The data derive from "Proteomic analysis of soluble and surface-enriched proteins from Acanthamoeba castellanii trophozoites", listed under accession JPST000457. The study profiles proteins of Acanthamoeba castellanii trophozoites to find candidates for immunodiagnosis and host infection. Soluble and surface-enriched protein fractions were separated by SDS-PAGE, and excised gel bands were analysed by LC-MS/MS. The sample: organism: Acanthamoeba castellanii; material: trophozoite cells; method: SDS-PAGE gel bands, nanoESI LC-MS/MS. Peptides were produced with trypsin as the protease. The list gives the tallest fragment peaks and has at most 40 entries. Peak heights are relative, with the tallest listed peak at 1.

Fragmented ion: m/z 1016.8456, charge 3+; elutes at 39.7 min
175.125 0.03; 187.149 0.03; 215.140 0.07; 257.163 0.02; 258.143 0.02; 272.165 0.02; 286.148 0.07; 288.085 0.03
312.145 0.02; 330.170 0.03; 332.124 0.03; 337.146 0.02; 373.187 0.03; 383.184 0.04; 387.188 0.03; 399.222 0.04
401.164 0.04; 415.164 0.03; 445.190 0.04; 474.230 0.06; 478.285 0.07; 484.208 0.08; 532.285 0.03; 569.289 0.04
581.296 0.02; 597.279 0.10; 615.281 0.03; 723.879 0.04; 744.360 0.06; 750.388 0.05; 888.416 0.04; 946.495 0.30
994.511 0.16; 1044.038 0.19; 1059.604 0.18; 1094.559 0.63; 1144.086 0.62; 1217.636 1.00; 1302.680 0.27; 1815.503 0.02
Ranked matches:
- ITDDGLFVTVVNSIERDDIPVE(me)EGFVR - 0.20
- ITDDGLFVTVVNSIERDDIPVEE(me)GFVR - 0.20
Observed mass: 3047.515 Da
Interpreted peaks (best match):
175.125 0.03 unknown; 187.149 0.03 unknown; 215.140 0.07 b2+; 257.163 0.02 y2-NH3+; 258.143 0.02 unknown; 272.165 0.02 unknown; 286.148 0.07 unknown; 288.085 0.03 DDG internal
312.145 0.02 unknown; 330.170 0.03 b3+; 332.124 0.03 unknown; 337.146 0.02 unknown; 373.187 0.03 unknown; 383.184 0.04 unknown; 387.188 0.03 unknown; 399.222 0.04 unknown
401.164 0.04 DDGL internal; 415.164 0.03 unknown; 445.190 0.04 b4+; 474.230 0.06 unknown; 478.285 0.07 y4+; 484.208 0.08 b5-H2O+; 532.285 0.03 unknown; 569.289 0.04 unknown
581.296 0.02 unknown; 597.279 0.10 b6-H2O+; 615.281 0.03 unknown; 723.879 0.04 unknown; 744.360 0.06 b7-H2O+; 750.388 0.05 y6+; 888.416 0.04 unknown; 946.495 0.30 y8+
994.511 0.16 y17++; 1044.038 0.19 y18++; 1059.604 0.18 y9+; 1094.559 0.63 y19++; 1144.086 0.62 y20++; 1217.636 1.00 y21++; 1302.680 0.27 y23++; 1815.503 0.02 unknown